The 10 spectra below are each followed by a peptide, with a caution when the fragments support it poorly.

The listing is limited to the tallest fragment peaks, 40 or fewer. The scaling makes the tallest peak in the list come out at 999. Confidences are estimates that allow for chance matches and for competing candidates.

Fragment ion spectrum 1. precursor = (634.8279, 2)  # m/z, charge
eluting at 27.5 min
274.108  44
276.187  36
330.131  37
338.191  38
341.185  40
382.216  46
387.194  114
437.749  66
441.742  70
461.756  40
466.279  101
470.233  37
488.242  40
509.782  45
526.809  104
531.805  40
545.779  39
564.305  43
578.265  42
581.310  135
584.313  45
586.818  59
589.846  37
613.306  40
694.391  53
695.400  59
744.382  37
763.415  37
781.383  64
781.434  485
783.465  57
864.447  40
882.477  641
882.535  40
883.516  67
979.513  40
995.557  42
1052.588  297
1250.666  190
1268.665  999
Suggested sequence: TDGLTSLDRYK [high, 99%]
Mods: none; Chemical formula: C54H89N15O20; Error: +0.3 ppm; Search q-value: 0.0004
Fragment matches: y3 +RYK = 466.279 | y4 +D = 581.310 | y5 +L = 694.391 | y6 +S = 781.434 | y7 +T = 882.477 | y7^2 = 441.742 | y8 +L = 995.557 | y9 +G = 1052.588 | y10^2 +D = 584.313 | b3 +TDG = 274.108 | b4 +L = 387.194 | b5 +T = 488.242 | y6-H2O = 763.415 | y6-H2O^2 = 382.216 | b5-H2O = 470.233 | parent = 1268.665

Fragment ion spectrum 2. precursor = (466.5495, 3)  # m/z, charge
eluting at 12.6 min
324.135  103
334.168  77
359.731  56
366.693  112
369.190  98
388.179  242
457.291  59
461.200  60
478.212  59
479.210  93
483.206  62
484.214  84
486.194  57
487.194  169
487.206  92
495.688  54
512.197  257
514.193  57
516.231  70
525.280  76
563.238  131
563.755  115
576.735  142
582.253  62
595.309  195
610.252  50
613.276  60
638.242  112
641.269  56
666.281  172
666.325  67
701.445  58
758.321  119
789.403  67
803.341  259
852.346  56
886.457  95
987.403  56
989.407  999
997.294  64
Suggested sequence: HVDC(+57.02)PGHADYVK [high, 99%]
Mods: carbamidomethylation on C4; Chemical formula: C60H88N18O19S; Error: +5.2 ppm; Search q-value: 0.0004
Fragment matches: y5 = 595.309 | y6^2 +H = 366.693 | y7 +G = 789.403 | y8 +P = 886.457 | b4 = 512.197 | b6 +PG = 666.281 | b7 +H = 803.341 | b9 +AD = 989.407 | b10^2 +Y = 576.735 | b9-H2O^2 = 486.194 | internal-HAD = 324.135 | internal-PGHAD = 478.212

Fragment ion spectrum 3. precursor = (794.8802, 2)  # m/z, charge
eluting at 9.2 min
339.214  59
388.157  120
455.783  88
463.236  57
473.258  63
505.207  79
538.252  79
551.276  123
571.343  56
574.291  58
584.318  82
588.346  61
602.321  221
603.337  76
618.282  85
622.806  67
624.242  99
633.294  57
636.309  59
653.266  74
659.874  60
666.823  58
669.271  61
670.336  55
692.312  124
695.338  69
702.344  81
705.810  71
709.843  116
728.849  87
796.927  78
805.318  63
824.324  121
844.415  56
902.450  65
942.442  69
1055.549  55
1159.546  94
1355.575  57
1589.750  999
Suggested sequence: VASATSGGGGGGGAPAAESK [fairly high, 85%]
Mods: none; Chemical formula: C63H105N21O27; Error: -1.9 ppm; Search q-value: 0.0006
Fragment matches: y6 = 602.321 | y10 = 844.415 | y15 = 1159.546 | y18^2 +SAT = 709.843 | b7 = 574.291 | y6-H2O = 584.318

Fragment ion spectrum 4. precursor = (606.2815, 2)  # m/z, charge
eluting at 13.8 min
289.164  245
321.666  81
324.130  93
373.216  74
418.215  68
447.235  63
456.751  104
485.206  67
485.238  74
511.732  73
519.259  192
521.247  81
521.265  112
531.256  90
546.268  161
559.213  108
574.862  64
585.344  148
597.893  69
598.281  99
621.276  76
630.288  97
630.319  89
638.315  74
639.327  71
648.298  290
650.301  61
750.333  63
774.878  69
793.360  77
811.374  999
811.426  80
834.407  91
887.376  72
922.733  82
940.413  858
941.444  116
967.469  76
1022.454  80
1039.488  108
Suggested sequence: ATVEYETENR [high, 99%]
Mods: none; Chemical formula: C50H78N14O21; Error: +1.5 ppm; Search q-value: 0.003
Fragment matches: y2 +NR = 289.164 | y3 +E = 418.215 | y4 +T = 519.259 | y5 +E = 648.298 | y6 +Y = 811.374 | y7 +E = 940.413 | y8 +V = 1039.488 | y5-H2O = 630.288 | y6-H2O = 793.360 | y8-NH3 = 1022.454 | y8-NH3^2 = 511.732 | b5-H2O = 546.268

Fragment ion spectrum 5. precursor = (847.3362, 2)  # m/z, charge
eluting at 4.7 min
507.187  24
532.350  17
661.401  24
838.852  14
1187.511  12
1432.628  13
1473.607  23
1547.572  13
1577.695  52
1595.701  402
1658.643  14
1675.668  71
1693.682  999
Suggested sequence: YGGNDS(+79.97)DEDEEKKK [medium, 80%]
Fragment matches: y4 = 532.350 | y5 +E = 661.401 | b5 = 507.187 | b13 = 1547.572 | y13-H3PO4 = 1432.628

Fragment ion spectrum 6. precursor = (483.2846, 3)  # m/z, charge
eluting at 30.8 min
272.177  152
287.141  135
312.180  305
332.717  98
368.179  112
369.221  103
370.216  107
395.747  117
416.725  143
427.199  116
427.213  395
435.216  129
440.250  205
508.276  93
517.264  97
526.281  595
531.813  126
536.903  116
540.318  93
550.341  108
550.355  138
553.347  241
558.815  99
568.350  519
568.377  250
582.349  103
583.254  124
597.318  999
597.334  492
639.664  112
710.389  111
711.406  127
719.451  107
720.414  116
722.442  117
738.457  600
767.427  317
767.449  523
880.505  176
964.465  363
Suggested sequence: K(+57.02)LAPTIGIAVDHR [very low, 35%]; (+57.02)-KLAPTIGIAVDHR [very low, 30%]
The doubt is over which residue is modified.
Fragment matches (top candidate): y2 +HR = 312.180 | y3 +D = 427.199 | y4 +V = 526.281 | y5 +A = 597.318 | y6 +I = 710.389 | y7 +G = 767.427 | y8 +I = 880.505 | b5 = 568.350 | b7 +IG = 738.457 | y4-H2O = 508.276 | b5-H2O = 550.341

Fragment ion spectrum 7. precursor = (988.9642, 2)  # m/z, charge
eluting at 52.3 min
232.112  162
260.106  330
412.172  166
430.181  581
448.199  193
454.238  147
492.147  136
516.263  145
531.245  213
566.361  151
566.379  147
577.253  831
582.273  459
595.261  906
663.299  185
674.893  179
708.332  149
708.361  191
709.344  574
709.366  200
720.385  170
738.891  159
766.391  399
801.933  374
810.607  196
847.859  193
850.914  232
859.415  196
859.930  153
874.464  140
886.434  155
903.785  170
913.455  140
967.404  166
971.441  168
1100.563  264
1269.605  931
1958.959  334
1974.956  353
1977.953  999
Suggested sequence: (+57.02)-MASTFIGNSTSIQEMFR [very low, 35%]; M(+57.02)ASTFIGNSTSIQEMFR [very low, 5%]
The doubt is over which residue is modified.
Fragment matches (top candidate): y4 = 582.273 | y11 = 1269.605 | y15^2 = 859.415 | b2 +(+57.02)-MA = 260.106 | b5 +STF = 595.261 | b6 +I = 708.332 | y15-NH3^2 = 850.914 | y16-NH3^2 = 886.434 | b4-H2O = 430.181 | b5-H2O = 577.253 | a2 = 232.112

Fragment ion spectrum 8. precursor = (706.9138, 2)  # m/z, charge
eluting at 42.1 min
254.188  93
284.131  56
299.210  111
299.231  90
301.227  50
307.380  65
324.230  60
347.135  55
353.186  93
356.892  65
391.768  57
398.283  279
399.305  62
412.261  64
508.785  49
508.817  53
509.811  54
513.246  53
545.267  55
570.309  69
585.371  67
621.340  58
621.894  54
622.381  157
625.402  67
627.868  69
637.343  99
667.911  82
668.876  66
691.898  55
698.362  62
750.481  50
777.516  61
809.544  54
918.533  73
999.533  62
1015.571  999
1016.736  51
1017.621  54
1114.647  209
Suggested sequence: (+57.02)-LKVPPALNQFTK [very low, 30%]; LK(+57.02)VPPALNQFTK [very low, 10%]
The doubt is over which residue is modified.
Fragment matches (top candidate): y5 = 637.343 | y8 +PAL = 918.533 | y9 +P = 1015.571 | y10 +V = 1114.647 | b2 +(+57.02)-LK = 299.210 | b3 +V = 398.283 | b9^2 = 509.811

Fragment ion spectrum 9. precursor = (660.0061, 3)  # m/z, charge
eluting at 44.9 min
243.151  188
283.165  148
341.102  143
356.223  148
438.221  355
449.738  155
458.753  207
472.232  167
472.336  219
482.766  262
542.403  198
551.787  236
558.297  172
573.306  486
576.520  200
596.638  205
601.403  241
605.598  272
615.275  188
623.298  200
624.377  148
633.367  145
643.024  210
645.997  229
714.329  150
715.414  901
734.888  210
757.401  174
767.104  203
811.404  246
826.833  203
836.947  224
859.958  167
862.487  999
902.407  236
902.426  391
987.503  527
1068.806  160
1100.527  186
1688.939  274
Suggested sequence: IEK(+57.02)AGGEC(+57.02)LTFDQLALR [very low, 15%]; (+57.02)-IEKAGGEC(+57.02)LTFDQLALR [very low, 10%]; IEKAGGE(+57.02)C(+57.02)LTFDQLALR [very low, 5%]; IE(+57.02)KAGGEC(+57.02)LTFDQLALR [very low, 5%]
The doubt is over which residue is modified.
Fragment matches (top candidate): y6 = 715.414 | y7 +F = 862.487 | b8 = 902.407 | b11-H2O^2 = 623.298

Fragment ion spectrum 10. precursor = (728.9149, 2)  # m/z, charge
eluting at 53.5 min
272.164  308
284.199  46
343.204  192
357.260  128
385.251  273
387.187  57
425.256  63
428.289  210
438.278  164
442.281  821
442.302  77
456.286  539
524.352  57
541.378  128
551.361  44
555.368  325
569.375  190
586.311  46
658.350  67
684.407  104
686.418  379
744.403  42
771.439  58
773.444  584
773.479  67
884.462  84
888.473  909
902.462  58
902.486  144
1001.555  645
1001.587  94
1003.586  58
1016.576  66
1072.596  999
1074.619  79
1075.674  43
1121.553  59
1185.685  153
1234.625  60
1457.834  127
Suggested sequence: TGLIAIDSMIPIGR [high, 99%]
Mods: none; Chemical formula: C64H113N17O19S; Error: +2.3 ppm; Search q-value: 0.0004
Fragment matches: y4 = 442.281 | y5 +I = 555.368 | y6 +M = 686.418 | y7 +S = 773.444 | y8 +D = 888.473 | y9 +I = 1001.555 | y10 +A = 1072.596 | y11 +I = 1185.685 | b3 +TGL = 272.164 | b4 +I = 385.251 | b5 +A = 456.286 | b6 +I = 569.375 | b7 +D = 684.407 | b8 +S = 771.439 | b9 +M = 902.462 | y4-NH3 = 425.256 | b5-H2O = 438.278 | b6-H2O = 551.361 | b9-H2O = 884.462 | a5 = 428.289 | a6 = 541.378 | internal-GLI = 284.199

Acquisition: Organism: Arabidopsis thaliana. Conditions of this sample: material: seedlings; time: 10 days; extract: anti-GFP immunoprecipitation. Digestion of the proteins employed trypsin. Recorded with CID fragmentation (instrument: timsTOF Pro).